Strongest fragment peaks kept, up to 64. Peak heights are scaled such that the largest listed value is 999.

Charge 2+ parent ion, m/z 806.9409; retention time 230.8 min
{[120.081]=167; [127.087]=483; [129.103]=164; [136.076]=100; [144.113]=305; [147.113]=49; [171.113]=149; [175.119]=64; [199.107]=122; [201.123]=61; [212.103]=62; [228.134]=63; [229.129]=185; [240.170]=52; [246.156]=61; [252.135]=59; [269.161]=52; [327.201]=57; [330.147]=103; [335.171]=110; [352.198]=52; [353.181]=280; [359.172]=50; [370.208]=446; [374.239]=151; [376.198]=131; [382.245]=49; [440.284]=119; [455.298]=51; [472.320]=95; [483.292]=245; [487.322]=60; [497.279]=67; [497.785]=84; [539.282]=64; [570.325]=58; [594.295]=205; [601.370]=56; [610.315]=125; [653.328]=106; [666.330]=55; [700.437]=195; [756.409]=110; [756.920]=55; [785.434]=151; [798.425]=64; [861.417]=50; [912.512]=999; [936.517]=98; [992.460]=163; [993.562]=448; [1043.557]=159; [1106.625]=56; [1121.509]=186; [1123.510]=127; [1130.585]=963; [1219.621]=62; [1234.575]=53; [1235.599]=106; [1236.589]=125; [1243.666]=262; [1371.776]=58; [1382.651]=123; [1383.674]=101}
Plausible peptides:
- [Carbamyl]-TPKISMPDVNLNLK, 95%
Precursor mass error: +1.1 ppm; Intensity explained: 48%; Cleavages seen: 11 of 13; Protein match: Neuroblast differentiation-associated protein AHNAK (AHNAK, Q09666); Location: 2181-2194; Protein's organism: Homo sapiens
Labelled peaks: 147.11 [y1] | 374.24 [y3] | 487.32 [y4] | 601.37 [y5] | 700.44 [y6] | 912.51 [y8] | 1043.56 [y9] | 1130.59 [y10] | 1243.67 [y11] | 1371.78 [y12] | 370.21 [b3] | 483.29 [b4] | 570.33 [b5] | 798.43 [b7] | 129.10 [y1-H2O] | 352.20 [b3-H2O] | 353.18 [b3-NH3] | 455.30 [a4] | 201.12 [int(IS)] | 228.13 [int(NL)] | 327.20 [int(VNL)] | 539.28 [int(PDVNL)] | 653.33 [int(PDVNLN)]

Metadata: The sample analysed here came from Homo sapiens. Recorded for this sample: strain: LoVo. Proteins were proteolysed with trypsin. Ion dissociation was performed by HCD.